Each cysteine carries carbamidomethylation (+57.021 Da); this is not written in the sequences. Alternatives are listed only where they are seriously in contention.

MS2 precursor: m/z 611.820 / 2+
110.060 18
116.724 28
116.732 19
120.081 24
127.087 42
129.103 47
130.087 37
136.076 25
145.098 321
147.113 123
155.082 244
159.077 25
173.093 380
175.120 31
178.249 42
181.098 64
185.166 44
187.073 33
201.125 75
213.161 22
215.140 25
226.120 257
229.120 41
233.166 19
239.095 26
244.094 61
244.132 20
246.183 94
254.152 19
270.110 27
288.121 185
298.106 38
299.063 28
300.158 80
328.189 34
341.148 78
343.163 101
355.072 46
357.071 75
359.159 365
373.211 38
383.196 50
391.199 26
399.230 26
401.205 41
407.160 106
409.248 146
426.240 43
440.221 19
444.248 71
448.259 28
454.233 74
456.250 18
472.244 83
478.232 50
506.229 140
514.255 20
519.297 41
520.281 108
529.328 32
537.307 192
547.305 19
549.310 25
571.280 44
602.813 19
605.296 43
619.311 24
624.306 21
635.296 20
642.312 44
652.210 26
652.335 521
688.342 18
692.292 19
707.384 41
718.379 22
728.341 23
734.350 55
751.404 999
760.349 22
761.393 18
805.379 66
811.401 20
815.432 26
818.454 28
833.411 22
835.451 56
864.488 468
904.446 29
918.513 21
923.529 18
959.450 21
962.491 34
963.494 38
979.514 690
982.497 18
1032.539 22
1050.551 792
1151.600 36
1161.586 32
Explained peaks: y1 +K 147.113, y2 +V 246.183, y3 +Y 409.248, y4 +Q 537.307, y5 +D 652.335, y6 +V 751.404, y7 +I 864.488, y8 +D 979.514, y9 +A 1050.551, y10 +T 1151.600, b2 +AT 173.093, b3 +A 244.132, b4 +D 359.159, b5 +I 472.244, y1-H2O 129.103, y1-NH3 130.087, y4-H2O 519.297, y4-NH3 520.281, y8-NH3 962.491, y9-H2O 1032.539, b2-H2O 155.082, b3-H2O 226.120, b4-H2O 341.148, b5-H2O 454.233, b9-H2O 959.450, a2 145.098, a5 444.248, precursor-H2O^2+ 602.813, internal AD-CO 159.077, internal IV-CO 185.166, internal AD 187.073, internal DI-CO 201.125, internal IV 213.161, internal DI 229.120, internal DQ 244.094, internal TAD-H2O 270.110, internal TAD 288.121, internal ADI 300.158, internal DIV 328.189, internal VDQ 343.163, internal QYV 391.199, internal TADI 401.205, internal DQY 407.160, internal IVDQ 456.250, internal VDQY 506.229, imm. Y 136.076, y8-NH3 iso1 963.494
Potential peptides:
1. ATADIVDQYVK [99%]
Modifications: none
Elemental formula: C54H87N13O19
Share of listed intensity explained: 82%
Backbone bonds with an ion: 10 of 10
From protein: Aldehyde dehydrogenase domain-containing protein (alh-12, Q7Z1Q3)
Residues: 46-56
Precursor neutral mass: 1221.625 Da

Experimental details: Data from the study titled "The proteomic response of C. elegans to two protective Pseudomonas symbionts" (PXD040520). Organism(s): Caenorhabditis elegans. The sample: material: whole body; genotype: wild type; treatment: Pseudomonas lurida MYb11; time: 12 h post L4 (young adult); medium: peptone-free medium plates. The digesting enzyme was trypsin. Run on Orbitrap Fusion Lumos, fragmented with HCD.